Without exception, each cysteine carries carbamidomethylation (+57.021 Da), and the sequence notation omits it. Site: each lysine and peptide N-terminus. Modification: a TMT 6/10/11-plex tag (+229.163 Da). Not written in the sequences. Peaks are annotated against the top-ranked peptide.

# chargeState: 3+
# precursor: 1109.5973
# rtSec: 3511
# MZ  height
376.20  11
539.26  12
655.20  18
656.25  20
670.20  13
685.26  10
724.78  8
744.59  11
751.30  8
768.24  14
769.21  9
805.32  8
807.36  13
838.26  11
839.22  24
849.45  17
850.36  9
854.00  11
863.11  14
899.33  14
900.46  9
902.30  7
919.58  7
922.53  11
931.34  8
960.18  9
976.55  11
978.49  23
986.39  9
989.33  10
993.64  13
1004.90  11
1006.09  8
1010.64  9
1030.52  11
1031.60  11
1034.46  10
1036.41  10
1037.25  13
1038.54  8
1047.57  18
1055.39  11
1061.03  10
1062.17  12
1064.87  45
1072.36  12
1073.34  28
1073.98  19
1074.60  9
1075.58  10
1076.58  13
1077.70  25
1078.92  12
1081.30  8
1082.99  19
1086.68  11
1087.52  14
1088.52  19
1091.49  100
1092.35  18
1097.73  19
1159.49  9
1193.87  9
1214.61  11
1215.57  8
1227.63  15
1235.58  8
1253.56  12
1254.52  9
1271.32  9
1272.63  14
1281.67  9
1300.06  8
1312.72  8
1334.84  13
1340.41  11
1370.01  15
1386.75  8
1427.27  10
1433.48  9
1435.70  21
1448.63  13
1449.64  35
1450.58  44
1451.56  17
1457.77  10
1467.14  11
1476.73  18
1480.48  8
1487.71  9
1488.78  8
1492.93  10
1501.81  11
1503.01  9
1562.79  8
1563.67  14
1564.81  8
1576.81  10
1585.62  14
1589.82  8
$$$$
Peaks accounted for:
y1: 376.20
y2: 539.26
y3: 670.20
y10++: 724.78
y4: 807.36
y22+++: 919.58
b7: 1030.52
y6: 1034.46
b17++: 1047.57
b8: 1159.49
y19++: 1214.61
y20++: 1271.32
b9: 1272.63
y9: 1334.84
b10: 1386.75
b11: 1487.71
b11 iso1: 1488.78
y24++: 1492.93
y11-H2O: 1576.81
Ranked matches:
1. LDNLTLMEINTSGTFLTQALNHMYK (confidence 99%)
Modifications: only the fixed ones; Backbone bonds with an ion: 17 of 24; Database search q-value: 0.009; Source protein: DNA replication complex GINS protein PSF2 (GINS2, Q9Y248); Organism: Homo sapiens

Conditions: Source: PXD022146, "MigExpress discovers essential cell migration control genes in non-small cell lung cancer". This one is from Homo sapiens. The sample: material: cultured cells (cell lysate); medium: RPMI with 10% FBS. enzyme=trypsin. Instrument used: Orbitrap Fusion Lumos. Fragmentation used: CID. Fragment masses are of low resolution, good to about 0.5 m/z.